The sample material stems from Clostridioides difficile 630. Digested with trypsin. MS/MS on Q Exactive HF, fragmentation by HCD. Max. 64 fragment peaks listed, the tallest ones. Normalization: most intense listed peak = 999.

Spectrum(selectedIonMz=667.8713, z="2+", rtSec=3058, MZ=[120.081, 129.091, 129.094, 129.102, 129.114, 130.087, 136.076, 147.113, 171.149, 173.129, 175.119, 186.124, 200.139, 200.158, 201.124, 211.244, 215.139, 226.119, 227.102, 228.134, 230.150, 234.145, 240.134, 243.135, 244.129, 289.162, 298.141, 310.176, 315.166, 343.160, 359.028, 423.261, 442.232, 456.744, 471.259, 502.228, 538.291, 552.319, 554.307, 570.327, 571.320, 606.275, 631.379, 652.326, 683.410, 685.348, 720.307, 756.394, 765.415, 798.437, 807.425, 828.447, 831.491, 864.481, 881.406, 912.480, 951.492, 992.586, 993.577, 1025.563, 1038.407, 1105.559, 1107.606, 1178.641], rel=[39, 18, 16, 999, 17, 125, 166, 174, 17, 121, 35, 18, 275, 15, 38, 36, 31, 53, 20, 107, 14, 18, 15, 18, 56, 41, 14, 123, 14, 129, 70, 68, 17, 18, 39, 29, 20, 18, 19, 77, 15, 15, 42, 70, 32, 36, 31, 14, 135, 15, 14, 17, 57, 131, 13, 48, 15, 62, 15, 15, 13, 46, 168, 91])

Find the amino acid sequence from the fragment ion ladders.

Precursor at m/z 667.8713 and 2+, hence neutral mass 1333.728 Da.

y series, read from the C-terminus, starting from water plus a proton (19.018):
y1 147.113: +128.095 = K
y2 310.176: +163.063 = Y
y3 423.261: +113.085 = L/I
y4 538.291: +115.030 = D
y5 652.326: +114.035 = N
y6 765.415: +113.089 = L/I
y7 864.481: +99.066 = V
y8 992.586: +128.105 = K
y9 1107.606: +115.020 = D
y10 1178.641: +71.035 = A
From the last y ion to the whole peptide (MH+): 156.09 = V with the terminal +57.02

Reading the b ions from the N-terminus, with a proton (1.007) as the start:
b2 228.134: +227.127 = perhaps A + R, or L/I + N, or Q + V (order unknown)
b3 343.160: +115.026 = D
b4 471.259: +128.099 = K
b5 570.327: +99.068 = V
b6 683.410: +113.083 = L/I
b8 912.480: +229.070 = perhaps D + N (order unknown)
b9 1025.563: +113.083 = L/I
The last b ion falls 291.16 short of MH+ minus water, which corresponds to perhaps K + Y (order unknown)

Peptide match (cam)-VADKVINDLYK; calc. mass 1333.724 Da. These steps cannot tell L from I.

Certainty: 85%
Peaks accounted for: 147.113 [y1], 310.176 [y2], 423.261 [y3], 538.291 [y4], 652.326 [y5], 765.415 [y6], 864.481 [y7], 992.586 [y8], 1107.606 [y9], 554.307 [y9^2], 1178.641 [y10], 228.134 [b2], 343.160 [b3], 471.259 [b4], 570.327 [b5], 683.410 [b6], 912.480 [b8], 456.744 [b8^2], 1025.563 [b9], 130.087 [y1-NH3], 552.319 [b5-H2O], 129.102 [a1], 200.139 [a2], 315.166 [a3], 244.129 [internal DK], 442.232 [internal VIND], 136.076 [imm. Y]